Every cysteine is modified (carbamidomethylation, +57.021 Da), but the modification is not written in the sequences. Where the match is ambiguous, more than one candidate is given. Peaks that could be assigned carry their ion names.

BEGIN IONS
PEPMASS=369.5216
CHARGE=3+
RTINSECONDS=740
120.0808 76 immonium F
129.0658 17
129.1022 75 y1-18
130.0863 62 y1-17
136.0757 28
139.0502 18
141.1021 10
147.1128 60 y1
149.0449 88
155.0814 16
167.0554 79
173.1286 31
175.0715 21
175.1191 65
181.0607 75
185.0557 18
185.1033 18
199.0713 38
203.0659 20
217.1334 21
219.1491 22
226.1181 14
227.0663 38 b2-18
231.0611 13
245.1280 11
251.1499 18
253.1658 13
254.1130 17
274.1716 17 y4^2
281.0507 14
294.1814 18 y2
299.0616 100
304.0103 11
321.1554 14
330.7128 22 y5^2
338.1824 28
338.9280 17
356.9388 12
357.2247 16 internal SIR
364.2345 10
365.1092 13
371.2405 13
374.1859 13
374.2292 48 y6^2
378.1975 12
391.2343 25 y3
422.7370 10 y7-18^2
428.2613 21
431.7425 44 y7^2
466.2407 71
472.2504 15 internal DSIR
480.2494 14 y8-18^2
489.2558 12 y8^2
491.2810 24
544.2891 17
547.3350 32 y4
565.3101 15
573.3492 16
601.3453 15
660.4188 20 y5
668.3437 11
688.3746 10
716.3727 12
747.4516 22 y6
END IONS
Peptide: EDDSIRPFK, high
Mass error: +2.3 ppm
Explained intensity: 35%
Backbone bonds with an ion: 8 of 8
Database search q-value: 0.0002
From protein: Epoxide hydrolase 1 (EPHX1, P07099)
Protein's organism: Homo sapiens
Stretches of unproven order: none

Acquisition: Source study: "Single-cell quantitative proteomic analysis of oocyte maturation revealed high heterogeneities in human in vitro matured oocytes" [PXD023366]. The material is from Homo sapiens. Recorded for this sample: material: oocyte (single cell); time: metaphase II; treatment: in vivo maturation. Proteolytic enzyme: trypsin. Peptides were fragmented with HCD and the spectra were recorded on Q Exactive HF.